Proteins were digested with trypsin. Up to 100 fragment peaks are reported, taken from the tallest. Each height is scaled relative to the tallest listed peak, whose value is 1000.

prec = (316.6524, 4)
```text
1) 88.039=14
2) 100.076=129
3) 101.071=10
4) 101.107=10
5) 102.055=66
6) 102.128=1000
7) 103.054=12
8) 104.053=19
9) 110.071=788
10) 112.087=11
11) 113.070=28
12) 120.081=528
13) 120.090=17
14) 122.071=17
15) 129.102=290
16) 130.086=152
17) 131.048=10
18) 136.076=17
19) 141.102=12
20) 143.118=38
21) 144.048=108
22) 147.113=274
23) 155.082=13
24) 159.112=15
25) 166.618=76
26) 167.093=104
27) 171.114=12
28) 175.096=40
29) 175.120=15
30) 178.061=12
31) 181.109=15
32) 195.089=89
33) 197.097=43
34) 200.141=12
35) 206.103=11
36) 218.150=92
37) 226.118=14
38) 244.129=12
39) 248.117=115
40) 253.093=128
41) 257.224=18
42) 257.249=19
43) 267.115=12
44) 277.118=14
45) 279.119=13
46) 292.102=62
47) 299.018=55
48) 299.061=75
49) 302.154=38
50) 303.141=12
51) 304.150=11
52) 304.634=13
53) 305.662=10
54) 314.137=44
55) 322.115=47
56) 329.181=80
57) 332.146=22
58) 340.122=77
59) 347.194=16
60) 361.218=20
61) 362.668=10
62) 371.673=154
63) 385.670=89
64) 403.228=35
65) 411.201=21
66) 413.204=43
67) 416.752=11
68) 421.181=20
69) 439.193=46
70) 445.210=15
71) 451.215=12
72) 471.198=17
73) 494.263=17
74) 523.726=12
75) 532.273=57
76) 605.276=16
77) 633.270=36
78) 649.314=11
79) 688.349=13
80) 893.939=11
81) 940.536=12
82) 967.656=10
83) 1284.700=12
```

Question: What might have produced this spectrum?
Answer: HDSVHGHFEAK
ID confidence: confident

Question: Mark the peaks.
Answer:
147.113,y1
218.150,y2
347.194,y3
494.263,y4
413.204,y7++
253.093,b2
340.122,b3
439.193,b4
633.270,b6
385.670,b7++
523.726,b9++
129.102,y1-H2O
130.086,y1-NH3
200.141,y2-H2O
329.181,y3-H2O
322.115,b3-H2O
421.181,b4-H2O
411.201,a4
605.276,a6
167.093,internal HG-CO
195.089,internal HG
277.118,internal FE
332.146,internal HGH
471.198,internal GHFE
88.039,imm. D
101.107,imm. K
102.055,imm. E
110.071,imm. H
120.081,imm. F

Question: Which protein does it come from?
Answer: Glyceraldehyde-3-phosphate dehydrogenase (AM496_01705, A0ABD4B6X4, Helicobacter pylori), residues 47 to 57; the same sequence is also encoded elsewhere (other genes: 13).

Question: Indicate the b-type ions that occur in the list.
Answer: b2, b3, b4, b6, b7 and b9.